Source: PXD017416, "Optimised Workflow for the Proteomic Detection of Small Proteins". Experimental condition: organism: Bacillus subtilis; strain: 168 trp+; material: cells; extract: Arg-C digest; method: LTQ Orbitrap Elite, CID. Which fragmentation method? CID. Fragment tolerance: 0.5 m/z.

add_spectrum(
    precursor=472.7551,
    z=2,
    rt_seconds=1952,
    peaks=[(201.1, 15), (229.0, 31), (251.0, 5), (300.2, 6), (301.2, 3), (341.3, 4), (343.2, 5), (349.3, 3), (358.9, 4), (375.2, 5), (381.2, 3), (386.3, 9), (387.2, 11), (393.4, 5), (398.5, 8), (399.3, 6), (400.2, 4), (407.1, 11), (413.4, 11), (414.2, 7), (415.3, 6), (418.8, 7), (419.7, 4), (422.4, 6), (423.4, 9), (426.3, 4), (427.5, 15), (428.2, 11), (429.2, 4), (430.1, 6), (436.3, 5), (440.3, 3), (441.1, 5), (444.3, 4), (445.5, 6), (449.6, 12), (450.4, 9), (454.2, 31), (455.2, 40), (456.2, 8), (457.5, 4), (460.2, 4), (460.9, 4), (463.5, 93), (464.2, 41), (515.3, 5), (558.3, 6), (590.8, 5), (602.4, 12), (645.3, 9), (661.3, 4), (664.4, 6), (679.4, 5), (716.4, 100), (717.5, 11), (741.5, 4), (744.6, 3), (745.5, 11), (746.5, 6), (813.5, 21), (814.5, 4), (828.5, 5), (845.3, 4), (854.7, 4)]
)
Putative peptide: VENSKSPAL - secure, 99%
PTMs: none
Monoisotopic mass: 943.4975 Da
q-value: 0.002
Specificity: one end was not made by the enzyme
Matched peaks: 300.2 y3, 387.2 y4, 515.3 y5, 602.4 y6, 716.4 y7, 845.3 y8, 423.4 y8 2+, 229.0 b2, 343.2 b3, 430.1 b4, 558.3 b5, 645.3 b6, 813.5 b8, 828.5 y8-NH3, 201.1 a2, 463.5 parent-H2O 2+, 717.5 y7 isotope, 814.5 b8 isotope